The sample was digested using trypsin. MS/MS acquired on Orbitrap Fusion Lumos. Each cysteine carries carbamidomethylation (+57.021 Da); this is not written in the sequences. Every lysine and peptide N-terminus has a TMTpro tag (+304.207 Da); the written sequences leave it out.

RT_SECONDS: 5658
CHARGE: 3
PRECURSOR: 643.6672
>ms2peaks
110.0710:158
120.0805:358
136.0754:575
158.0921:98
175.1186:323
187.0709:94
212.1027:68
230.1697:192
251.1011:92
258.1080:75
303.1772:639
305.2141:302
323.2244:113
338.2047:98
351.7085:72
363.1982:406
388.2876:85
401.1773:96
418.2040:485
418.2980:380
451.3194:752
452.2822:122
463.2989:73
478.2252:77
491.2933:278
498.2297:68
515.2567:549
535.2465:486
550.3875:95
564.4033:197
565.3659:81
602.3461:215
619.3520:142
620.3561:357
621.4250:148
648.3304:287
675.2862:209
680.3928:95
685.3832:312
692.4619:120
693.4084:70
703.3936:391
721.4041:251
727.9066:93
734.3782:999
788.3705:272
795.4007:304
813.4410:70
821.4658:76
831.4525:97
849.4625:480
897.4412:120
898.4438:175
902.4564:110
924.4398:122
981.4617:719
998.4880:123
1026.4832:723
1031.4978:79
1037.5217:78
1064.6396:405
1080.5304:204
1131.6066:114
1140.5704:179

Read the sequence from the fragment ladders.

Precursor (3+) at m/z 643.6672: neutral mass 1927.980 Da.

With water plus a proton (19.018) as the starting point, the y ladder from the C-terminus reads:
y1 175.1186: +156.1008 = R
y3 363.1982: +188.0796 = a mass that would fit G + M, or S + T
y4 478.2252: +115.0270 = D
y5 535.2465: +57.0213 = G
y6 648.3304: +113.0839 = L/I
y7 795.4007: +147.0703 = F
y8 924.4398: +129.0391 = E
y9 981.4617: +57.0219 = G
y10 1080.5304: +99.0687 = V
Final y -> MH+: 848.46 = a stretch of undetermined residues

b-ion series, N-terminus onward, starting at 1.007 (a proton):
b1 418.2980: +417.2907 = L/I with the terminal +304.21
b3 620.3561: +202.0581 = a mass that would fit A + M, or D + S
b4 721.4041: +101.0480 = T
b5 849.4625: +128.0584 = Q

Putting the steps together: L<202.0581>TQVGEFLGD<188.0796>R. This is not a full sequence. Any L could be I.

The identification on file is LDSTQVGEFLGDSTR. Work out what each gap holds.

DS weighs 202.059, for the gap of 202.0581.
ST weighs 188.080, for the gap of 188.0796.
Total: 1927.981 Da calculated, 1927.980 Da from the precursor.

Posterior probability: 0.99
Matched peaks:
120.0805,imm F
158.0921,y(1)-NH3
175.1186,y(1)
305.2141,whole tag
363.1982,y(3)
418.2980,b(1)
478.2252,y(4)
535.2465,y(5)
602.3461,b(3)-H2O
620.3561,b(3)
648.3304,y(6)
693.4084,a(4)
703.3936,b(4)-H2O
721.4041,b(4)
795.4007,y(7)
821.4658,a(5)
831.4525,b(5)-H2O
849.4625,b(5)
924.4398,y(8)
981.4617,y(9)
1080.5304,y(10)